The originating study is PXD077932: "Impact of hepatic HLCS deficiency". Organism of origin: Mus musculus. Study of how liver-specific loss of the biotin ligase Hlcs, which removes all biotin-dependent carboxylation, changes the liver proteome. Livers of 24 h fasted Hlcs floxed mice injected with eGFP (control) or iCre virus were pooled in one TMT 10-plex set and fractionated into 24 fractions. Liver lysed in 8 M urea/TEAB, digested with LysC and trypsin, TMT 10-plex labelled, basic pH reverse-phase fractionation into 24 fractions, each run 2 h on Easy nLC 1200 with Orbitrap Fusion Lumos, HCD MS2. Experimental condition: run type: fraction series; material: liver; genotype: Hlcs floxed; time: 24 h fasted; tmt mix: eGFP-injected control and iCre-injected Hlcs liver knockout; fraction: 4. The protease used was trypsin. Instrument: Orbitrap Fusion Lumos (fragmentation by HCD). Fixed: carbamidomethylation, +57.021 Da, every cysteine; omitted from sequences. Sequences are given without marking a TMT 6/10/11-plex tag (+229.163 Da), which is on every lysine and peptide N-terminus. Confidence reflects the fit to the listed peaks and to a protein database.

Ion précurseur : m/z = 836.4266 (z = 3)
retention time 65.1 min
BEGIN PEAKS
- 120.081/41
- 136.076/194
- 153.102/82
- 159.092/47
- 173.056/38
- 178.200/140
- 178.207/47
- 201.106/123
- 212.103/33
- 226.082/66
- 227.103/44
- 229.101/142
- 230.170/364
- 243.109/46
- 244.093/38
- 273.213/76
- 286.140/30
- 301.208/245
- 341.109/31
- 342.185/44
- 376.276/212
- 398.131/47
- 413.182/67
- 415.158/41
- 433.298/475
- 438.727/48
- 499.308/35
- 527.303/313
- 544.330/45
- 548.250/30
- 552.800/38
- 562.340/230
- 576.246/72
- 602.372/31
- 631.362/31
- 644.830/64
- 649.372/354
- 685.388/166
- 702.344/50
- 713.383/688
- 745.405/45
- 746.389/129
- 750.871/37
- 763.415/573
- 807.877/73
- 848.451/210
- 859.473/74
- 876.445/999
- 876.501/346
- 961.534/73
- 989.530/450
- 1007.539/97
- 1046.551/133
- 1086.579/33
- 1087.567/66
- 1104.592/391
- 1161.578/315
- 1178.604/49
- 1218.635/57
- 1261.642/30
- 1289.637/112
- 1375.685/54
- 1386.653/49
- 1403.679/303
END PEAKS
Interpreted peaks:
  376.276 y1
  433.298 y2
  562.340 y3
  649.372 y4
  763.415 y5
  876.501 y6
  1007.539 y7
  1104.592 y8
  552.800 y8 2+
  1218.635 y9
  301.208 b1
  527.303 b3
  713.383 b4
  876.445 b5
  989.530 b6
  1046.551 b7
  1161.578 b8
  1289.637 b9
  1403.679 b10
  544.330 y3-H2O
  631.362 y4-H2O
  745.405 y5-H2O
  746.389 y5-NH3
  859.473 y6-NH3
  1086.579 y8-H2O
  1087.567 y8-NH3
  750.871 y12-H2O 2+
  1386.653 b10-NH3
  273.213 a1
  499.308 a3
  685.388 a4
  848.451 a5
  961.534 a6
  1261.642 a9
  1375.685 a10
  173.056 int GD
  201.106 int PM-CO
  212.103 int NP
  227.103 int PE
  229.101 int PM
  243.109 int QN
  244.093 int DQ
  286.140 int IGD
  342.185 int PML
  413.182 int PEW
  415.158 int GDQN
  576.246 int PEWY
  136.076 Y immonium
  159.092 W immonium
  230.170 intact tag
Peptide call: APEWYIGDQNPMLNSEGK
Confidence: secure
PTMs: only the fixed ones
Formula: C106[13C]8H173N25[15N]2O34S
Calculated monoisotopic mass: 2506.2568 Da
Mass error: +0.5 ppm
Bond coverage: 16 of 17
Protein: Selenoprotein P (Selenop, P70274)
Protein positions: 31-48
Species: Mus musculus
Observed mass: 2506.258 Da
Residues whose order the peaks leave open: P2-E3